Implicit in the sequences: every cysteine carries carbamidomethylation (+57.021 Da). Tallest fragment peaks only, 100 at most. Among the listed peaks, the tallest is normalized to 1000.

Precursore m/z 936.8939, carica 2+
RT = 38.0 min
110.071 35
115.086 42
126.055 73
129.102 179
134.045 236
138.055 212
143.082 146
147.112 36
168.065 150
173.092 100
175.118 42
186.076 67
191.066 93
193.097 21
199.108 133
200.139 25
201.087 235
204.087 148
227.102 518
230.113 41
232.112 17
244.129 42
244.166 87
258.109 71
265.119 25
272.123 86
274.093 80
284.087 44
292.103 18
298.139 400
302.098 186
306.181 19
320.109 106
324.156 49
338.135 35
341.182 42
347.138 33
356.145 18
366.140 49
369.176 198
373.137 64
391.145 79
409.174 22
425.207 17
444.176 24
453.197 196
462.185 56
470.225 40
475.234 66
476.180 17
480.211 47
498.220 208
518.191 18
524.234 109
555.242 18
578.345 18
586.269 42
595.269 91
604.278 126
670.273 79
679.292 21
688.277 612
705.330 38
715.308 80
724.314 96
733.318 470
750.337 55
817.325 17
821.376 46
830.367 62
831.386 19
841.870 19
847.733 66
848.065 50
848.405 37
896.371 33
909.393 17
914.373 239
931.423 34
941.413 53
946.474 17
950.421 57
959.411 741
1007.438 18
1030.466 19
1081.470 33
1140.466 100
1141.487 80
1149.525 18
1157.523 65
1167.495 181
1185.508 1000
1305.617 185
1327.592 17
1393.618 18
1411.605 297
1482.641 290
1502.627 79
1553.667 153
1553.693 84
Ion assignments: {"y1": 134.05, "y2": 191.07, "y3": 320.11, "y4": 391.15, "y5": 462.19, "y7": 688.28, "y8": 817.33, "y9": 914.37, "y11": 1140.47, "b4": 475.23, "b5": 604.28, "b6": 733.32, "b7": 830.37, "b8": 959.41, "b8++": 480.21, "b10": 1185.51, "b12": 1411.61, "b13": 1482.64, "b14": 1553.67, "b15++": 841.87, "y3-H2O": 302.10, "y4-H2O": 373.14, "y5-H2O": 444.18, "y7-H2O": 670.27, "y9-H2O": 896.37, "b2-NH3": 199.11, "b5-H2O": 586.27, "b6-H2O": 715.31, "b10-H2O": 1167.50, "a8": 931.42, "int(AA-CO)": 115.09, "int(AA)": 143.08, "int(EA-CO)": 173.09, "int(EA)": 201.09, "int(EP)": 227.10, "int(AEG)": 258.11, "int(EAA)": 272.12, "int(PEA)": 298.14, "int(PEP)": 324.16, "int(EEP-H2O)": 338.14, "int(SCV)": 347.14, "int(EEP)": 356.15, "int(PEAA)": 369.18, "int(EPEP)": 453.20, "int(SCVE)": 476.18, "int(PEAAE)": 498.22, "int(CVEE)": 518.19, "int(PEPEA)": 524.23, "int(PEAAEG)": 555.24, "int(PEPEAA)": 595.27, "int(PEPEPE)": 679.29}
Possible sequences:
1) KSCVEEPEPEPEAAEGD (99%)
PTMs: only the fixed ones; Calculated monoisotopic mass: 1871.7731 Da; Precursor mass error: +0.1 ppm; Explained intensity: 75%; Bond coverage: 12 of 16; Protein: Hepatoma-derived growth factor (HDGF, P51858); Residues: 106-122; Taxon: Homo sapiens; Measured neutral mass: 1871.773 Da; Specificity: one end was not made by the enzyme

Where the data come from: Species of origin: Homo sapiens. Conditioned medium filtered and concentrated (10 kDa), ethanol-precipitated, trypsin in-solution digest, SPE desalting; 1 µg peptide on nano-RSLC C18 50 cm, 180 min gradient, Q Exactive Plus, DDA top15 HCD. Digest: trypsin.